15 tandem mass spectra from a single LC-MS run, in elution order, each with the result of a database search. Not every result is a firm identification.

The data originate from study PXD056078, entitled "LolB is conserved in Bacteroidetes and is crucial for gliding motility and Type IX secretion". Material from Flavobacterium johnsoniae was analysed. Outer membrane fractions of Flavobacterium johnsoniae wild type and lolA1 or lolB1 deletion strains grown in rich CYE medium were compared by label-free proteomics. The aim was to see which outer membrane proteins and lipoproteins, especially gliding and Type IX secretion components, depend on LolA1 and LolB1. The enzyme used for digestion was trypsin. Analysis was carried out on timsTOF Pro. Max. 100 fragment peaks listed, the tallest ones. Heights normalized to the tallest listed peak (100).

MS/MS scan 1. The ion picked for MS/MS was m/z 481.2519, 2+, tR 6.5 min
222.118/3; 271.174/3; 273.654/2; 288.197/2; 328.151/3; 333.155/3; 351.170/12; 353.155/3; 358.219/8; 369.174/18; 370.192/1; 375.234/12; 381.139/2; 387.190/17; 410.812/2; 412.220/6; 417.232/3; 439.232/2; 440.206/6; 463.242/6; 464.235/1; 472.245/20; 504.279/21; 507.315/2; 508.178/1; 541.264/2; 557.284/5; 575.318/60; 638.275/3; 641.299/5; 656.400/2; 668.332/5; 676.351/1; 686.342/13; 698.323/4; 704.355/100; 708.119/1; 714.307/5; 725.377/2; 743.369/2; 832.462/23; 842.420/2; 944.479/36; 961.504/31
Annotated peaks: 375.234 y3 +SLR, 504.279 y4 +E, 575.318 y5 +A, 704.355 y6 +E, 832.462 y7 +K, 387.190 b3 +EKE, 271.174 y2-NH3, 686.342 y6-H2O, 369.174 b3-H2O, 440.206 b4-H2O, 472.245 precursor-H2O^2, 961.504 precursor
Likeliest peptide: EKEAESLR
Probability correct: 99%
Source protein: Flotillin (SAMN05444388_10855, A0A1M5R9L7)
Residues: 296-303
Residues whose order the peaks leave open: S6-R8

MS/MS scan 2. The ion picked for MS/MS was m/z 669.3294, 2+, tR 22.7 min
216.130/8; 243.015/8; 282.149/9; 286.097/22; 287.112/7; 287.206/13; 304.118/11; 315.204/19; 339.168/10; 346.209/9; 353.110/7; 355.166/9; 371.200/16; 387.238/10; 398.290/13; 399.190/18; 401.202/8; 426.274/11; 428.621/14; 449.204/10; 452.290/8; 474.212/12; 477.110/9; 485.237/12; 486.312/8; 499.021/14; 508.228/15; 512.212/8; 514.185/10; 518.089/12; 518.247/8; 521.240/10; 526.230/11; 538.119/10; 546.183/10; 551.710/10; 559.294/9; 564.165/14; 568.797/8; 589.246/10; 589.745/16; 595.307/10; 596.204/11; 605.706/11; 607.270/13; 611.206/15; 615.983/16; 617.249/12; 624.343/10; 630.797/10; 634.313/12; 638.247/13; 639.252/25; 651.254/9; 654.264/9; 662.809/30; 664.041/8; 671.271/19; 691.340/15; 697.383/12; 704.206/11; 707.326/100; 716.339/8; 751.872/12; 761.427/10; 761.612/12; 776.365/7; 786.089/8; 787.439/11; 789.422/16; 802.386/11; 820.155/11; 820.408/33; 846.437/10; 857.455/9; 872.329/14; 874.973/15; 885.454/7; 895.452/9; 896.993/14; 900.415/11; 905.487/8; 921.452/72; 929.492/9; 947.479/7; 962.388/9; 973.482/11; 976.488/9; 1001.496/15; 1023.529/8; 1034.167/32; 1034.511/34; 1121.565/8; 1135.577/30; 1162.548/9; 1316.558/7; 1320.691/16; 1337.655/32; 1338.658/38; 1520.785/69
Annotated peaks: 707.326 y6, 820.408 y7 +L, 921.452 y8 +T, 1135.577 y10 +TI, 304.118 b3 +SDT, 518.247 b5 +IT, 474.212 y4-NH3, 589.246 y5-NH3, 802.386 y7-H2O, 559.294 y10-H2O^2, 399.190 b4-H2O, 1337.655 precursor, 1338.658 precursor isotope
Likeliest peptide: SDTITLTDNTEK
Probability correct: 90%
Source protein: L,D-transpeptidase catalytic domain (SAMN05444388_10643, A0A1M5PT03)
Residues: 25-36
Residues whose order the peaks leave open: S1-D2, T7-K12

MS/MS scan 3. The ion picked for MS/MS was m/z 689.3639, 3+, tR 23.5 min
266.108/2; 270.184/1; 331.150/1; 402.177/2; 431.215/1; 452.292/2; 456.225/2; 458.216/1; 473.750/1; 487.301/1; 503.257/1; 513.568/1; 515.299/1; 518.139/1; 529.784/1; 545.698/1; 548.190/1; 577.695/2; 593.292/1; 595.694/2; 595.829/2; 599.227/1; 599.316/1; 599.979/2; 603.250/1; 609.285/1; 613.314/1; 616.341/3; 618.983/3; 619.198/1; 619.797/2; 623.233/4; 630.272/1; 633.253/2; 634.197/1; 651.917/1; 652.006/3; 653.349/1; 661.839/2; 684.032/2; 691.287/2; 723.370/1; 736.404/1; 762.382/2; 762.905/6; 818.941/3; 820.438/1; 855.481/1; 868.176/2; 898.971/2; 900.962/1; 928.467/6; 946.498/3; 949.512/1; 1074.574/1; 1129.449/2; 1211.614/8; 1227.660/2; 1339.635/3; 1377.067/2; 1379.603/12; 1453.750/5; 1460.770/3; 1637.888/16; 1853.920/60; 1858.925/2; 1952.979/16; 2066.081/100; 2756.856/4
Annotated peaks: 487.301 y4, 616.341 y5 +E, 946.498 y8 +SKD, 473.750 y8^2, 1074.574 y9 +Q, 1211.614 y10 +H, 818.941 y14^2, 898.971 y15^2 +C[Carbamidomethyl], 1853.920 y16 +G, 1952.979 y17 +V, 270.184 b3 +IVG, 855.481 b8, 599.316 y5-NH3, 928.467 y8-H2O, 661.839 y11-NH3^2, 2066.081 precursor
Likeliest peptide: IVGC[Carbamidomethyl]IAIQHQSKDEAQLR
Probability correct: 99%
Source protein: GCN5-related N-acetyltransferase (Fjoh_2015, A5FIB9)
Residues: 211-228
Residues whose order the peaks leave open: I5-Q8, S11-D13, A15-R18

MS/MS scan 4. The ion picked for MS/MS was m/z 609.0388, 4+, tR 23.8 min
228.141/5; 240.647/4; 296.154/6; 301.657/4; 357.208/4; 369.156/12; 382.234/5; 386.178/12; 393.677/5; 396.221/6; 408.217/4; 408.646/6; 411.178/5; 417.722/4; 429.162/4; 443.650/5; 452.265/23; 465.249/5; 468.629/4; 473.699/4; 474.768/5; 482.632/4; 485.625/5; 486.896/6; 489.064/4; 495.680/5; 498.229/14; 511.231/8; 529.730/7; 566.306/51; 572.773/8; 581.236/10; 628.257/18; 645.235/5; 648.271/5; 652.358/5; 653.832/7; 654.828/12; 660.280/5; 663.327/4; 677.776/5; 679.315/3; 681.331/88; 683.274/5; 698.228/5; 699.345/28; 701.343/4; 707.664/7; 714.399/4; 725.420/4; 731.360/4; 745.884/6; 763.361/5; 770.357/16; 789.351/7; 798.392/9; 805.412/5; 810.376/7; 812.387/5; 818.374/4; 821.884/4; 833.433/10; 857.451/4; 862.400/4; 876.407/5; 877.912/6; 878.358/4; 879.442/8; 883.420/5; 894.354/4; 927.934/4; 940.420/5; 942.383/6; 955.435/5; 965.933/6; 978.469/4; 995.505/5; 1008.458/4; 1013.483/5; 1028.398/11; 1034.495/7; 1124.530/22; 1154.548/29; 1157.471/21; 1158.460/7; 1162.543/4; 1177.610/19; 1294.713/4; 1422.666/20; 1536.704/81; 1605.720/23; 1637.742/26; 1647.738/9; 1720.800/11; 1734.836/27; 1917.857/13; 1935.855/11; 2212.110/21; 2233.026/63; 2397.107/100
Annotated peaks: 240.647 y4^2, 1177.610 y9, 653.832 y10^2 +E, 1536.704 y12 +DD, 1637.742 y13 +T, 2233.026 y18, 699.345 b6, 810.376 y13-H2O^2, 452.265 b4-H2O, 566.306 b5-H2O, 681.331 b6-H2O, 879.442 b8-H2O, 498.229 b9-NH3^2, 1935.855 b16-H2O, 386.178 int(RND), 429.162 int(DPTD)
Likeliest peptide: EALRNDPTDDETRYNYVYAK
Probability correct: 90%
Source protein: BatC-like protein (Fjoh_0721, A5FM13)
Residues: 117-136
Residues whose order the peaks leave open: E1-A2, L3-D6, T12-Y16, V17-K20

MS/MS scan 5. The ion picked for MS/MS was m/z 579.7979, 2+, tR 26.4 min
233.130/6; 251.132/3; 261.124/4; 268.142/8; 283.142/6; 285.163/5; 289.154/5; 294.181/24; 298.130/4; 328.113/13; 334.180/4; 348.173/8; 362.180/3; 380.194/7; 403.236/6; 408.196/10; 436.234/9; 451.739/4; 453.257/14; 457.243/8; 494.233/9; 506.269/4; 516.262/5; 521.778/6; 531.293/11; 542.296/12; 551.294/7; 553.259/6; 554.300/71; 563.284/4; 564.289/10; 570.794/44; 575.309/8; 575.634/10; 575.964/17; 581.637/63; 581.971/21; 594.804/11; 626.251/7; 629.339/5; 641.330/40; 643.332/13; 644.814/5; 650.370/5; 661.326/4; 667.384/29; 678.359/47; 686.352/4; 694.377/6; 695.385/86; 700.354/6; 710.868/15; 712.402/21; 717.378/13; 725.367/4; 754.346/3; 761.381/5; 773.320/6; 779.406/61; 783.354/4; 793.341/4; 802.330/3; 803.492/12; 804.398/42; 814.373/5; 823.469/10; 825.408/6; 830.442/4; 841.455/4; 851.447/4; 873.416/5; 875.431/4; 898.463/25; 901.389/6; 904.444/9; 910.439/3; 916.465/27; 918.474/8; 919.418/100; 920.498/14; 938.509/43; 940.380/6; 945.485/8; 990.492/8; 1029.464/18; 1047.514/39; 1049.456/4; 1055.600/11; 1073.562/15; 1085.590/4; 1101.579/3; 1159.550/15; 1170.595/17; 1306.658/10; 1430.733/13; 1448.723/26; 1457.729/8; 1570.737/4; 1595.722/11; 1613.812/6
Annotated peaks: 531.293 y5, 678.359 y6 +F, 779.406 y7 +T, 916.465 y8 +H, 380.194 b3 +EIH, 814.373 b7, 661.326 y6-NH3, 898.463 y8-H2O, 506.269 y9-H2O^2, 362.180 b3-H2O, 570.794 precursor-H2O^2
Likeliest peptide: EIHTFEGLGR
Probability correct: 50%
Close rivals: ELHTFEGLGR (50%)
Mass alone cannot separate the I and L versions.

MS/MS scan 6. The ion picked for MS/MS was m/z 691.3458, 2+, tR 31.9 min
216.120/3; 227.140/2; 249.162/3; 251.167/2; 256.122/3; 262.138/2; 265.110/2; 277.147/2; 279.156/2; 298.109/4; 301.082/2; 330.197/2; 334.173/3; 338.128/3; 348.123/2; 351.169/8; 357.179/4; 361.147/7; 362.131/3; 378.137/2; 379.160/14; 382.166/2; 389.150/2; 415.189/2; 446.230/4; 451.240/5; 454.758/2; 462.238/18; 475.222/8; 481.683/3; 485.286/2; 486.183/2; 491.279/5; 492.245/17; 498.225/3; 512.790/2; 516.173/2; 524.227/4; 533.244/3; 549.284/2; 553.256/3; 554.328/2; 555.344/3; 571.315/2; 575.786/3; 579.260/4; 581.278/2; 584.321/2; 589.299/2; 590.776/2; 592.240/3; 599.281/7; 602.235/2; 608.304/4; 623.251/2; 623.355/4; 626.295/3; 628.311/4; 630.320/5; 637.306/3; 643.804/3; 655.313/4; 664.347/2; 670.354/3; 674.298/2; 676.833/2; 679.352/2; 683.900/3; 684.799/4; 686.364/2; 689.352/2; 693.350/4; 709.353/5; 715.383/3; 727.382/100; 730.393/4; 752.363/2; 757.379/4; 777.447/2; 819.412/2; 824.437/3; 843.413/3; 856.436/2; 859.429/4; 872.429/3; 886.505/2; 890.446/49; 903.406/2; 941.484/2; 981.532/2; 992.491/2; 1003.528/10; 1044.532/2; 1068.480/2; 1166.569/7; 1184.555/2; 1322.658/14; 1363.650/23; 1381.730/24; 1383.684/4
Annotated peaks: 462.238 y4, 630.320 y6 +PA, 727.382 y7 +P, 890.446 y8 +Y, 1003.528 y9 +I, 379.160 b3 +NTY, 492.245 b4 +I, 655.313 b5 +Y, 752.363 b6 +P, 872.429 y8-H2O, 361.147 b3-H2O, 362.131 b3-NH3, 475.222 b4-NH3, 637.306 b5-H2O, 351.169 a3, 581.278 int(PPAPSM)
Likeliest peptide: NTYIYPPAPSMK
Probability correct: 99%
Residues whose order the peaks leave open: N1-Y3, P7-A8, P9-K12

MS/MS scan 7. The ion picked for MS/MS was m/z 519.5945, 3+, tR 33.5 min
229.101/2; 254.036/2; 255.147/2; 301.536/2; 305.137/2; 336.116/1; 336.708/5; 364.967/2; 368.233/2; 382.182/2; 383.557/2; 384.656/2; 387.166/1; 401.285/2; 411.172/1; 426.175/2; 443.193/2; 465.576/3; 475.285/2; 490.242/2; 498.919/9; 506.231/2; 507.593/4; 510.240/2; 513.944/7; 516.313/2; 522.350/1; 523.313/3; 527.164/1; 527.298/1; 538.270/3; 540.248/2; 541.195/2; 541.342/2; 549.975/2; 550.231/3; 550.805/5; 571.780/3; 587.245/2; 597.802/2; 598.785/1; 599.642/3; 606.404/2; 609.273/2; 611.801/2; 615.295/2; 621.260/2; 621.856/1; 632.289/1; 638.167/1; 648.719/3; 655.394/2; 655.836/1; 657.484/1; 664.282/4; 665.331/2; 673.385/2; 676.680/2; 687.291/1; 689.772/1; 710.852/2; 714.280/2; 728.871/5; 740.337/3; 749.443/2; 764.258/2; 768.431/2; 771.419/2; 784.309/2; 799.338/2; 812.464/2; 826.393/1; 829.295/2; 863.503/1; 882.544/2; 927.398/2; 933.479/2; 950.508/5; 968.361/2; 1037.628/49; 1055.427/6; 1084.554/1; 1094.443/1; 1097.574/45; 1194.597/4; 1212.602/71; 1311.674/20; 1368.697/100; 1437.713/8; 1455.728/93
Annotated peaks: 401.285 y3 +IIR, 516.313 y4 +D, 336.708 y5^2 +R, 950.508 y7 +YD, 1097.574 y8 +F, 1212.602 y9 +D, 1311.674 y10 +V, 1368.697 y11 +G, 1455.728 y12 +S, 655.394 y5-NH3, 933.479 y7-NH3, 1194.597 y9-H2O, 597.802 y9-H2O^2, 1437.713 y12-H2O, 387.166 int(DRD), 541.195 int(DFYD)
Likeliest peptide: TSGVDFYDRDIIR
Probability correct: 99%
Source protein: DUF2490 domain-containing protein (Fjoh_1881, A5FIQ0)
Residues: 222-234
Residues whose order the peaks leave open: Y7-D8, I11-R13

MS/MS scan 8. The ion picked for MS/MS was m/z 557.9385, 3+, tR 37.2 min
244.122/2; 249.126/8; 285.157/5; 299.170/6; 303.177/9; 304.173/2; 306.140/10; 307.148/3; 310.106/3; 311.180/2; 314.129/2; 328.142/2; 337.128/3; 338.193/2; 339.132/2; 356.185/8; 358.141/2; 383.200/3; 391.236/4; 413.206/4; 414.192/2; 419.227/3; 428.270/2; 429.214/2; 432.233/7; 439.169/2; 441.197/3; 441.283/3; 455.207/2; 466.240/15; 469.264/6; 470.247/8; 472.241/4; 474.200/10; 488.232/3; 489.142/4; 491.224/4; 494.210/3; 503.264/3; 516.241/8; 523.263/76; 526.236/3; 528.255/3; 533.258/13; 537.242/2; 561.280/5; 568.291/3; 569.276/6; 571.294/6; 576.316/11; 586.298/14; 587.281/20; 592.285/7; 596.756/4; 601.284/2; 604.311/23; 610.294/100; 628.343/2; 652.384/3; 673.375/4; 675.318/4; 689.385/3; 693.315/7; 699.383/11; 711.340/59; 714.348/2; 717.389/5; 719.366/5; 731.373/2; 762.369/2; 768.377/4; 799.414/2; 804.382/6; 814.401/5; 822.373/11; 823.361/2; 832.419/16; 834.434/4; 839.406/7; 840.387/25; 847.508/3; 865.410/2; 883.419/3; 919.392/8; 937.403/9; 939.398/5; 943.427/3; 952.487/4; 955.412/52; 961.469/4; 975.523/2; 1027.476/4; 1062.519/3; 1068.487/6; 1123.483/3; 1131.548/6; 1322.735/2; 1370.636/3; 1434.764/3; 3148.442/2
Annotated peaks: 303.177 y2 +QR, 466.240 y3 +Y, 523.263 y4 +G, 610.294 y5 +S, 711.340 y6 +T, 840.387 y7 +E, 955.412 y8 +D, 1068.487 y9 +L, 249.126 b2 +TF, 306.140 b3 +G, 419.227 b4 +I, 604.311 b6 +NA, 717.389 b7 +L, 832.419 b8 +D, 961.469 b9 +E, 1062.519 b10 +T, 592.285 y5-H2O, 822.373 y7-H2O, 823.361 y7-NH3, 937.403 y8-H2O, 526.236 y9-NH3^2, 675.318 y12-NH3^2, 516.241 b5-NH3, 586.298 b6-H2O, 587.281 b6-NH3, 699.383 b7-H2O, 814.401 b8-H2O, 1131.548 b11-H2O, 391.236 a4, 576.316 a6, 285.157 int(GIN), 299.170 int(INA)
Likeliest peptide: TFGINALDETSGYQR
Probability correct: 99%
Source protein: SusC-like TonB-dependent receptor (Fjoh_0403, A5FMY7)
Residues: 542-556
Residues whose order the peaks leave open: T1-F2, N5-A6, Q14-R15

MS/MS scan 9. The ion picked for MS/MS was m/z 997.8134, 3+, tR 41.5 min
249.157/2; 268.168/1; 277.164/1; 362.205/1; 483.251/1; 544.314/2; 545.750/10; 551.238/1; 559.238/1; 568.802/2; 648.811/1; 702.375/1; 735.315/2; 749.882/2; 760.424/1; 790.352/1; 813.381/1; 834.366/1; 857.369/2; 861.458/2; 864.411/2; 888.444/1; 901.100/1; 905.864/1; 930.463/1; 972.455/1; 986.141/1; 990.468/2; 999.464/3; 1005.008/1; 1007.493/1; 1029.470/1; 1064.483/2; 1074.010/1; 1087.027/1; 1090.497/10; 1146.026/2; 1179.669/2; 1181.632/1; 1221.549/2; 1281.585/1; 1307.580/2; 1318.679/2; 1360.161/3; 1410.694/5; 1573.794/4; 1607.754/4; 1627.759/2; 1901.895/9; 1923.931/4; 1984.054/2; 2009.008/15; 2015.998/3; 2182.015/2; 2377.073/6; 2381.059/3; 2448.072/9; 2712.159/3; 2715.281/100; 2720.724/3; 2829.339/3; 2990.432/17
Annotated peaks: 362.205 y3 +SQK, 864.411 y9, 1090.497 y11 +PE, 545.750 y11^2, 790.352 y15^2, 2377.073 y23, 2448.072 y24 +A, 2715.281 y27 +PGL, 544.314 b5, 702.375 b7 +AS, 1901.895 b18, 2182.015 b21-NH3, 249.157 a2, 268.168 int(LPG)
Likeliest peptide: YLPGLASGQIHGAFC[Carbamidomethyl]LSEPEAGSDATSQK
Probability correct: 90%
Residues whose order the peaks leave open: Y1-L2, P3-L5, G8-F14, C15-E18, P19-E20, A21-T26, S27-K29

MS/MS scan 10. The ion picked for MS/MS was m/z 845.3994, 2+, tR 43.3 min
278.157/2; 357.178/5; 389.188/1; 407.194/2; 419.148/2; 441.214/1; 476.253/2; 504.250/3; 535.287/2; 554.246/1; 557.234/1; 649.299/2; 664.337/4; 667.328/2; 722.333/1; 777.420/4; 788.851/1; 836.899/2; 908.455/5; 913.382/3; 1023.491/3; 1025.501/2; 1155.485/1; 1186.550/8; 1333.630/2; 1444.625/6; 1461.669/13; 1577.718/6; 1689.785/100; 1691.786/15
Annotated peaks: 278.157 y2 +MK, 407.194 y3 +E, 535.287 y4 +K, 664.337 y5 +E, 777.420 y6 +I, 908.455 y7 +M, 1023.491 y8 +D, 1186.550 y9 +Y, 1333.630 y10 +F, 1461.669 y11 +Q, 788.851 y12^2 +D, 357.178 b3 +IDQ, 504.250 b4 +F, 913.382 b7 +YDM, 1155.485 b9 +IE, 389.188 y3-H2O, 1444.625 y11-NH3, 722.333 y11-H2O^2, 649.299 b5-H2O, 476.253 a4, 836.899 precursor-NH3^2, 1689.785 precursor
Likeliest peptide: IDQFYDMIEKEMK
Probability correct: 99%
Residues whose order the peaks leave open: M12-K13

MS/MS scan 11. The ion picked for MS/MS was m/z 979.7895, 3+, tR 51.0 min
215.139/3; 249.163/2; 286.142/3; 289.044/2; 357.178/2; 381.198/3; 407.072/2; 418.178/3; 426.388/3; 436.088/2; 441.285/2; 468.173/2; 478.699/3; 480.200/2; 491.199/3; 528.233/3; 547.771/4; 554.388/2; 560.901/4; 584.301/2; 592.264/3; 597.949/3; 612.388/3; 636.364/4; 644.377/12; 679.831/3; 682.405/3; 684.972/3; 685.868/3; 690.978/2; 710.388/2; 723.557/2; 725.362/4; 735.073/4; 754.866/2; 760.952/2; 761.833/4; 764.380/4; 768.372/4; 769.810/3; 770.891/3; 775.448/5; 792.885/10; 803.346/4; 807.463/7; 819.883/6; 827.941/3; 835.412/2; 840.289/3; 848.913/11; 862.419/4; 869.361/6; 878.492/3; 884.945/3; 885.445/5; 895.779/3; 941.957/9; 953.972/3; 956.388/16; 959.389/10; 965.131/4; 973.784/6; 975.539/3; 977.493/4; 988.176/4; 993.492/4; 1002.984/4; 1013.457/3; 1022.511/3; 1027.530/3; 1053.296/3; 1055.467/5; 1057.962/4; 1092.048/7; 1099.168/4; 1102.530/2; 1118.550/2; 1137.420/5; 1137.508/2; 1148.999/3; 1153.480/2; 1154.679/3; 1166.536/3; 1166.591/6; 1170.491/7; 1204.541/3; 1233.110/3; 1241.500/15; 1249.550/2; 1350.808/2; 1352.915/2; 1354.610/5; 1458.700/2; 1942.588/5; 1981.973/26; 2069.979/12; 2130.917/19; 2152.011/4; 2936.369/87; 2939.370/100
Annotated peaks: 869.361 y7, 956.388 y8 +S, 478.699 y8^2, 1055.467 y9 +V, 528.233 y9^2, 1170.491 y10 +D, 1354.610 y12 +IA, 2130.917 y19, 644.377 b6, 1166.591 b10, 848.913 b15^2, 941.957 b17^2 +AD, 1981.973 b18 +V, 761.833 y14-NH3^2, 754.866 b13-H2O^2, 973.784 precursor-H2O^3, 286.142 int(ADV), 357.178 int(GIAD), 418.178 int(MTQG), 491.199 int(PDFM)
Likeliest peptide: GKPFTLYPDFMTQGIADVSNYNDGMR
Probability correct: 90%
Source protein: Topoisomerase-4 subunit A (SAMN05444388_105220, A0A1M5P390)
Residues: 240-265
Residues whose order the peaks leave open: G1-L6, P8-F10, M11-G14, N20-R26

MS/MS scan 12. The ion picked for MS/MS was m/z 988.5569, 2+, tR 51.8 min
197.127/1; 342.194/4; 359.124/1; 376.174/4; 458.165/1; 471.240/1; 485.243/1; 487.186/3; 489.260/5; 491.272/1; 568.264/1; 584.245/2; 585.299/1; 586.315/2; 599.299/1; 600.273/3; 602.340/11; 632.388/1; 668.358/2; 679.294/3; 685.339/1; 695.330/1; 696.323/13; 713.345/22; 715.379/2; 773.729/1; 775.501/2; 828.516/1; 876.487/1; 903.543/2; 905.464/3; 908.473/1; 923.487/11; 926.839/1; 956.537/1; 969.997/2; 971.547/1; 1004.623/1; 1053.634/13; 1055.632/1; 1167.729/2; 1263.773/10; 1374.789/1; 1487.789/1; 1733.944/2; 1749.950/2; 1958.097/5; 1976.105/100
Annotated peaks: 489.260 y5, 602.340 y6 +I, 828.516 y8 +LI, 1053.634 y10 +PQ, 1263.773 y12 +PL, 632.388 y12^2, 1749.950 y16, 471.240 b4, 585.299 b5 +N, 713.345 b6 +Q, 923.487 b8 +PL, 1374.789 b12, 568.264 b5-NH3, 695.330 b6-H2O, 696.323 b6-NH3, 905.464 b8-H2O, 1976.105 precursor
Likeliest peptide: LLDENQPLPQLIIIDGGK
Probability correct: 90%
Source protein: UvrABC system protein C (uvrC, A5FM03)
Residues: 449-466
Residues whose order the peaks leave open: D3-E4, P7-L8, P9-Q10, I14-K18

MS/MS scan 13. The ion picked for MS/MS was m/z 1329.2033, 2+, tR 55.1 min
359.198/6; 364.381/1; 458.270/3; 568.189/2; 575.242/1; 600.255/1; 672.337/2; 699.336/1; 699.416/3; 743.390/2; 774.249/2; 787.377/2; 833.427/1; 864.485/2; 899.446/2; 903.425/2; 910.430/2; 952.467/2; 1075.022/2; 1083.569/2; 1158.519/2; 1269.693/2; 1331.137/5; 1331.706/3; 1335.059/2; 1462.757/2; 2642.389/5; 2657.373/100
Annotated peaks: 359.198 y3 +PSR, 458.270 y4 +V, 699.416 y7 +AGL, 600.255 b6, 699.336 b7 +V, 899.446 b9 +SI, 1083.569 b11 +AI, 952.467 b10-H2O, 2657.373 precursor
Likeliest peptide: ALDDANVSIAIINNTFASQAGLVPSR
Probability correct: 90%
Source protein: Lipoprotein (SAMN05444388_11834, A0A1M5VLB3)
Residues: 189-214
Residues whose order the peaks leave open: A1-N6, S8-I9, A10-I11, I12-Q19, A20-L22, P24-R26

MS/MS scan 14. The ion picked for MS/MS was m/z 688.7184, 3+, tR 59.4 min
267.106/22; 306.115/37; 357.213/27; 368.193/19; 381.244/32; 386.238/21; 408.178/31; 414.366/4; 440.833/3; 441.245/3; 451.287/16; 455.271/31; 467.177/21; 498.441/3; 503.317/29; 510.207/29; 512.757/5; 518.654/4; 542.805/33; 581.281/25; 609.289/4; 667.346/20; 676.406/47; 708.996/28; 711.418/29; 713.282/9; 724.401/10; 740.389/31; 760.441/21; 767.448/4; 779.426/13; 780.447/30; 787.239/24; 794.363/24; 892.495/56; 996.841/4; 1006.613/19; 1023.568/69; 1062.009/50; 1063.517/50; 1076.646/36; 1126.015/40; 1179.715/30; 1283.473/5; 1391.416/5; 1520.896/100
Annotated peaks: 779.426 y6, 503.317 y8^2 +II, 1076.646 y9 +A, 760.441 y14^2
Likeliest peptide: TESLNVATATAIILSEFKR
Probability correct: 60%

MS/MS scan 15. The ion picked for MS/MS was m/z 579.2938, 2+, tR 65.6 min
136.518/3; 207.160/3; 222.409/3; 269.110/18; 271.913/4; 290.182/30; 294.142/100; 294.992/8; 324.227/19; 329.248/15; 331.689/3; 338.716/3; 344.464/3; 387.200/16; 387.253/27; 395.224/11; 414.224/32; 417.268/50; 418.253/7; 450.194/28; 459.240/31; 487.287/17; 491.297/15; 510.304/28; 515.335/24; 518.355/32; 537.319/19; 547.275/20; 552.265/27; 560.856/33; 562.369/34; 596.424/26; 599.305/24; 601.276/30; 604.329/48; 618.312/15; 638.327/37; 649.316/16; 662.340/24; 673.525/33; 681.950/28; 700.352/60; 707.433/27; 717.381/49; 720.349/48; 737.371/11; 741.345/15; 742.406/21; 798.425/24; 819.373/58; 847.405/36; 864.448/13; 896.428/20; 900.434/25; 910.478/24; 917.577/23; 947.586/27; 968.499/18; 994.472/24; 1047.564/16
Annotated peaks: 294.142 y2 +FQ, 741.345 y5 +WNF, 717.381 b6, 864.448 b7 +F, 700.352 b6-NH3, 847.405 b7-NH3, 994.472 b8-NH3, 290.182 a3
Likeliest peptide: FGLVWNFFQ
Probability correct: 85%
Residues whose order the peaks leave open: F1-V4, W5-N6, F8-Q9